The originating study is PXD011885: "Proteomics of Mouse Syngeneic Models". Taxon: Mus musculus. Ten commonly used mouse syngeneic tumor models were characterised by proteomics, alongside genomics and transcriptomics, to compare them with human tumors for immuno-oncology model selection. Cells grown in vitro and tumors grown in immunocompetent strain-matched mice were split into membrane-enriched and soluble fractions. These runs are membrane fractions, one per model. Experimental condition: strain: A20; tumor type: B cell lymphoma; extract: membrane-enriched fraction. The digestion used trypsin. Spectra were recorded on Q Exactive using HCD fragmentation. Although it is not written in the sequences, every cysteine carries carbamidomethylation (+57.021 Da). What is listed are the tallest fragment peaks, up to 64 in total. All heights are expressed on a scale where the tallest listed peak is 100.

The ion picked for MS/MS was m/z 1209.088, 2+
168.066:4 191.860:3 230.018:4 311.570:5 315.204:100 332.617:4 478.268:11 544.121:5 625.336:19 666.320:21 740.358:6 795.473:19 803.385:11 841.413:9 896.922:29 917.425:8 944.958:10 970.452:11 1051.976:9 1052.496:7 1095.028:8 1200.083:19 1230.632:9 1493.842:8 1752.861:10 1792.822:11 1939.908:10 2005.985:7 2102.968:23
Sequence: TEALNHHNTLVCSVTDFYPAK (99%)
Modifications: only the fixed ones
Formula: C106H161N29O34S
Theoretical neutral mass: 2416.1481 Da
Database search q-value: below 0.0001
Precursor neutral mass: 2416.161 Da
Peaks accounted for:
315.204	y3
478.268	y4
625.336	y5
740.358	y6
841.413	y7
944.958	y16++
666.320	b6
803.385	b7
917.425	b8
1230.632	b11
1792.822	b16
896.922	b16++
1939.908	b17
970.452	b17++
2102.968	b18
1051.976	b18++
1200.083	prec-H2O++